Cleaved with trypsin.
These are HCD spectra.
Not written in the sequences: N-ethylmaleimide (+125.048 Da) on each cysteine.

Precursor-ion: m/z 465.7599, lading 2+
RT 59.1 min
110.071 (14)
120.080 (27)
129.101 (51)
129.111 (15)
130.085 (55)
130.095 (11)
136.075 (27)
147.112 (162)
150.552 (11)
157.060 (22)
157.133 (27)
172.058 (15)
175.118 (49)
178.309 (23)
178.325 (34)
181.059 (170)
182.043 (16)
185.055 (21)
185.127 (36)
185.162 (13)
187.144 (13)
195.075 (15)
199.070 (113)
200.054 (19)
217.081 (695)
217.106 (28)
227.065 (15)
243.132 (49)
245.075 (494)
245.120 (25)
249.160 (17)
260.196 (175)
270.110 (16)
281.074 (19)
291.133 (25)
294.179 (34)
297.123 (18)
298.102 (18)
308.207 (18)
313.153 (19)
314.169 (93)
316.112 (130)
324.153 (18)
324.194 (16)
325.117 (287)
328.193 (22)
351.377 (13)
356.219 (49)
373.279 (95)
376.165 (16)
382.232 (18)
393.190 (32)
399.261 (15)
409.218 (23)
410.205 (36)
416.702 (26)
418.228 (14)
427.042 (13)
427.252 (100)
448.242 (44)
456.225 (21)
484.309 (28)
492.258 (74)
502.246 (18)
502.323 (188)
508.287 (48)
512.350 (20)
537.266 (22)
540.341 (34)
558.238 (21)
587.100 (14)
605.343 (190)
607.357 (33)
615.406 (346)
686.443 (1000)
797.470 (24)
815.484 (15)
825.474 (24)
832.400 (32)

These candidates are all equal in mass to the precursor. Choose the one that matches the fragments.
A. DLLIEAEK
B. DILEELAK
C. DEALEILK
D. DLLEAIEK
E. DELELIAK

C. Matched b and y ions by option: 2 for A, 2 for B, 11 for C, 2 for D and 4 for E.

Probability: 0.99
Assignments: 129.101: y1-H2O, 130.085: y1-NH3, 147.112: y1, 157.133: internal AL-CO, 185.127: internal AL, 217.081: a2, 227.065: b2-H2O, 243.132: internal LE, 245.075: b2, 260.196: y2, 298.102: b3-H2O, 308.207: y5^2+, 314.169: internal EAL, 316.112: b3, 356.219: internal LEI, 373.279: y3, 427.252: internal ALEI, 484.309: y4-H2O, 502.323: y4, 558.238: b5, 615.406: y5, 686.443: y6, 797.470: y7-H2O, 815.484: y7